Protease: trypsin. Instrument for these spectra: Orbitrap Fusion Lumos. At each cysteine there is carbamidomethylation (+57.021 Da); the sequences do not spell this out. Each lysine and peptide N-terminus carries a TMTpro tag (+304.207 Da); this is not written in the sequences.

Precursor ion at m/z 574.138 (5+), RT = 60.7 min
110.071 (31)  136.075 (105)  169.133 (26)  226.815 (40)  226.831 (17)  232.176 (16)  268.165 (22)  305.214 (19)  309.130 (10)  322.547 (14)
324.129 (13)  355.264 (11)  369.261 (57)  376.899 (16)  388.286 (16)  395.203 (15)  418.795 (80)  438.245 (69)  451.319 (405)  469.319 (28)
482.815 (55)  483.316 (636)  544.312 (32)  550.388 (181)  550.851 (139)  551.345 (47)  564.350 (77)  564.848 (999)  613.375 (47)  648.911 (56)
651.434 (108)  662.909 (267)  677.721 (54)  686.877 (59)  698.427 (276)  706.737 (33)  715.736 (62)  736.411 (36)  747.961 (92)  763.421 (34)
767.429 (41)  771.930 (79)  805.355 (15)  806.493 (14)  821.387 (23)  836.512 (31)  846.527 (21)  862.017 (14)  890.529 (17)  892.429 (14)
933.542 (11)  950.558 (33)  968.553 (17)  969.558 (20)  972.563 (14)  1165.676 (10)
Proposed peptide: KVEYPVAVVEGHNNATVK
Assignment confidence: 0.99
Not ruled out: none close
Calculated monoisotopic mass: 2865.6534 Da
Intensity explained: 81%
Measured neutral mass: 2865.654 Da
Annotated peaks:
* 451.319 = y1
* 550.388 = y2
* 651.434 = y3
* 836.512 = y5
* 950.558 = y6
* 544.312 = y7^2+
* 686.877 = y10^2+
* 736.411 = y11^2+
* 771.930 = y12^2+
* 369.261 = b1^2+
* 418.795 = b2^2+
* 483.316 = b3^2+
* 564.848 = b4^2+
* 613.375 = b5^2+
* 662.909 = b6^2+
* 698.427 = b7^2+
* 747.961 = b8^2+
* 862.017 = b10^2+
* 890.529 = b11^2+
* 677.721 = b13^3+
* 715.736 = b14^3+
* 763.421 = y12-17^2+
* 268.165 = PVA internal
* 309.130 = GHN internal
* 324.129 = EGH internal
* 110.071 = imm. H
* 136.075 = imm. Y
* 305.214 = cleaved tag